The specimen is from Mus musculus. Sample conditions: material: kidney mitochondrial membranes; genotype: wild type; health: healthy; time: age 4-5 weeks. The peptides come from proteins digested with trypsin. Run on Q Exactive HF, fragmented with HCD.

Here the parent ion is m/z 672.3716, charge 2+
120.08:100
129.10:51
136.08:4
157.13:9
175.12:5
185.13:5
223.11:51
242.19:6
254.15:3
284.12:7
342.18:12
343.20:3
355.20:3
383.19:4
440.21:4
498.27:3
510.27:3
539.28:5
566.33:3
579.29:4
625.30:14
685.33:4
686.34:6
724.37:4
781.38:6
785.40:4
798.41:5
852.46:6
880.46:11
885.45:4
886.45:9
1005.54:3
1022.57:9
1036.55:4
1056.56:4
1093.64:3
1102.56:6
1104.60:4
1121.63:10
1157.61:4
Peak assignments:
y2	223.11
y11	1102.56
b2	242.19
b10	1022.57
b11	1121.63
b5-17	566.33
b10-17	1005.54
b11-17	1104.60
a11	1093.64
int PAD	284.12
int PPF	342.18
int PADV	383.19
int PADVG	440.21
int PPFPA	510.27
int PADVGV	539.28
int PPFPAD	625.30
immonium F	120.08
Candidate peptides:
* LKPPFPADVGVFG: about even
Precursor neutral mass: 1342.729 Da